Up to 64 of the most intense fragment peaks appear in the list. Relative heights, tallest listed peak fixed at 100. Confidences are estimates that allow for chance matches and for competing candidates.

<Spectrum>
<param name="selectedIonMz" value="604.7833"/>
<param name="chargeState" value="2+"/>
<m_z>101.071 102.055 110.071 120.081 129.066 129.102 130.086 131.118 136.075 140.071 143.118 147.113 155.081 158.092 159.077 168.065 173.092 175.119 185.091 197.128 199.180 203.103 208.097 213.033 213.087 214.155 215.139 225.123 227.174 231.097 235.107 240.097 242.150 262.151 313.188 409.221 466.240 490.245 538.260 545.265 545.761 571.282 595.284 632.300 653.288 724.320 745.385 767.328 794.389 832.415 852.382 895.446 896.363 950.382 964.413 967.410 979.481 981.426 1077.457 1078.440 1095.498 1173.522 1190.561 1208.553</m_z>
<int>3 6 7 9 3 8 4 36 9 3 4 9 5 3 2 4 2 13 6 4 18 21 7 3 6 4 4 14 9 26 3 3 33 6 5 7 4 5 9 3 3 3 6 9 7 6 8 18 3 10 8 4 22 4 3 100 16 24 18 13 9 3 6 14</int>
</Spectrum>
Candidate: LQAENDEFSR (prob. 99%)
Modifications: none | Chemical formula: C50H77N15O20 | Calculated monoisotopic mass: 1207.5469 Da | Precursor mass error: +4.2 ppm | Bond coverage: 8 of 9 | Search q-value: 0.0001 | Protein match: Myosin heavy chain 7-like isoform X1 (myh7l, A0AC58H620) | Residues: 1280-1289 | Taxon: Danio rerio | Residues the ladder does not order: L1-Q2
Identified fragments:
- imm Q, 101.071
- imm E, 102.055
- imm F, 120.081
- y1-NH3, 158.092
- y1, 175.119
- a2, 214.155
- b2-NH3, 225.123
- int FS, 235.107
- b2, 242.150
- y2, 262.151
- b3, 313.188
- y3, 409.221
- y4, 538.260
- y5, 653.288
- y6, 767.328
- y8-NH3, 950.382
- y8, 967.410
- y9-H2O, 1077.457
- y9-NH3, 1078.440
- parent, 1208.553

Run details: Species of origin: Danio rerio. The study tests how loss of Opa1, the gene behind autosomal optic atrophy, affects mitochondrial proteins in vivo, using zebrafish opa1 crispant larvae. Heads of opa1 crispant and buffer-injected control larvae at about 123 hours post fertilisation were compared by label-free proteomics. Conditions of this sample: material: larval heads. Digest: trypsin. Spectra were acquired on Q Exactive. The peak lists were processed by MaxQuant, which moves fragments of known charge to their 1+ m/z.